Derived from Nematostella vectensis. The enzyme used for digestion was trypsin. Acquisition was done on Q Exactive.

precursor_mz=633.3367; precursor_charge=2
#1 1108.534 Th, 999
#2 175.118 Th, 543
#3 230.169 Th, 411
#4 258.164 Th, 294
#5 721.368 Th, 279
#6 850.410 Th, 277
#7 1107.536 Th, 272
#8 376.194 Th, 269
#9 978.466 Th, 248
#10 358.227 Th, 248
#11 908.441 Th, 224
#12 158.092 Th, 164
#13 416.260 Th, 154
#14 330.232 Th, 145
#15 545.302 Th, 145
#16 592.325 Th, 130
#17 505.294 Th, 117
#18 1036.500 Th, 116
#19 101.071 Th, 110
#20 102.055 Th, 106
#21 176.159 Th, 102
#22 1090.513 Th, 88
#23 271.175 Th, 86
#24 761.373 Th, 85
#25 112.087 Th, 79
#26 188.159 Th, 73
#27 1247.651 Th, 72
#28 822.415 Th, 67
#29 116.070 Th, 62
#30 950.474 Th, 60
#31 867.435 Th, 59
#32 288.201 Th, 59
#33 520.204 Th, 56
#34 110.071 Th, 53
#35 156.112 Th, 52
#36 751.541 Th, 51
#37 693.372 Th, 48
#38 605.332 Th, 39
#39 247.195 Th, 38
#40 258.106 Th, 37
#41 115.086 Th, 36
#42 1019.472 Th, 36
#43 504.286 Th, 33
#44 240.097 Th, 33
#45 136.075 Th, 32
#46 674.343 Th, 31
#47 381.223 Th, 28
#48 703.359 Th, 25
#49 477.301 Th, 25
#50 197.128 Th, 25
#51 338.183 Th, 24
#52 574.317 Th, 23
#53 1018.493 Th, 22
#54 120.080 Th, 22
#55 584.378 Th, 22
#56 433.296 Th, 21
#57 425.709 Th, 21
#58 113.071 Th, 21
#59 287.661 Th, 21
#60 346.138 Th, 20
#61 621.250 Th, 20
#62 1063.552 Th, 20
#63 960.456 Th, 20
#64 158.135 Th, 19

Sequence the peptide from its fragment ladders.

The precursor at m/z 633.3367, charge 2+, has a neutral mass of 1264.659 Da.

Reading the y ions from the C-terminus, with water plus a proton (19.018) as the start:
y1 175.118: +156.100 = R
y2 288.201: +113.083 = L/I
y3 416.260: +128.059 = Q
y4 545.302: +129.042 = E
y5 674.343: +129.041 = E
y6 761.373: +87.030 = S
y7 908.441: +147.068 = F
From the final y ion to the full peptide (MH+): 357.23 = Q with the terminal +229.16

Here is the b series, read from the N-terminus and starting from a proton (1.007):
b1 358.227: +357.220 = Q with the terminal +229.16
b2 505.294: +147.067 = F
b3 592.325: +87.031 = S
b4 721.368: +129.043 = E
b5 850.410: +129.042 = E
b6 978.466: +128.056 = Q
Last b ion to whole peptide (MH+, less water): 269.19 = a gap, perhaps L/I + R

Spectrum assigned to (+229.16)-QFSEEQLR (calc. 1264.661 Da). The masses do not tell L from I, so that choice is not read from the ladders.

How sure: 0.99
Peak identities: imm(Q) = 101.071, imm(E) = 102.055, imm(R-NH3) = 112.087, imm(F) = 120.080, y1-NH3 = 158.092, y1 = 175.118, cleaved tag = 230.169, EQ-H2O internal = 240.097, EQ internal = 258.106, y2-NH3 = 271.175, y2 = 288.201, a1 = 330.232, b1 = 358.227, y3 = 416.260, a2 = 477.301, b2 = 505.294, y4 = 545.302, b3-H2O = 574.317, b3 = 592.325, y5 = 674.343, a4 = 693.372, b4-H2O = 703.359, b4 = 721.368, y6 = 761.373, a5 = 822.415, b5 = 850.410, y7 = 908.441, a6 = 950.474, b6-H2O = 960.456, b6 = 978.466